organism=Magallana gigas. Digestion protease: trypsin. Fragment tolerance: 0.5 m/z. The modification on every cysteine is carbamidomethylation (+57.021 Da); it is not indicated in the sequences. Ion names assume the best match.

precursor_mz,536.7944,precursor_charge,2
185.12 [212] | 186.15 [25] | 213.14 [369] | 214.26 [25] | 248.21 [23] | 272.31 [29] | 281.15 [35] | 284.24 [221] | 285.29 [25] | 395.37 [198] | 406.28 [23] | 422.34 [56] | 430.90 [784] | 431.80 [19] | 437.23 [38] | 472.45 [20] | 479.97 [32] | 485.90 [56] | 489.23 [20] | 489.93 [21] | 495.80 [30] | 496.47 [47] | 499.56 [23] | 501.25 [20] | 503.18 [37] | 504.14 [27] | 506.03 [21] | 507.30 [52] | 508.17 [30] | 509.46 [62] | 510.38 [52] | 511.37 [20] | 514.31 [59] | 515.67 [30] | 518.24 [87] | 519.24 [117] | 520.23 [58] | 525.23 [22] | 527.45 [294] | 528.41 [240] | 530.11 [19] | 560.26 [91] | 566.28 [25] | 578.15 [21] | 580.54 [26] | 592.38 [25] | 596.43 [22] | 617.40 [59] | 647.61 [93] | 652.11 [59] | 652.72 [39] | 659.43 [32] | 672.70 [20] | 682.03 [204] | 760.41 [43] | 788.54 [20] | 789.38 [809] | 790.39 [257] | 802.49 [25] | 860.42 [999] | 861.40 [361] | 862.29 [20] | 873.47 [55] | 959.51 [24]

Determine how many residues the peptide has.
Residues: 10.

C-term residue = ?
Residue: lysine (K).

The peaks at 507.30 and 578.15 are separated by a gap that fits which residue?
The spacing of 70.85 matches alanine (A), whose residue mass is 71.04.

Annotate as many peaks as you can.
{"248.21": "y2", "507.30": "y4", "578.15": "y5", "789.38": "y7", "395.37": "y7²⁺", "860.42": "y8", "430.90": "y8²⁺", "959.51": "y9", "213.14": "b2", "284.24": "b3", "566.28": "b6", "489.23": "y4-H2O", "560.26": "y5-H2O", "185.12": "a2", "527.45": "parent-H2O²⁺", "790.39": "y7 iso1", "861.40": "y8 iso1"}

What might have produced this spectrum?
IVAPNACVTK
Estimated confidence: 0.99

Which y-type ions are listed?
y2, y4, y5, y7, y8 and y9.

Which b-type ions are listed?
b2, b3 and b6.

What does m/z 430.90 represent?
The annotation at m/z 430.90 is y8²⁺, which stands for the last 8 residues (APNACVTK), charge 2+.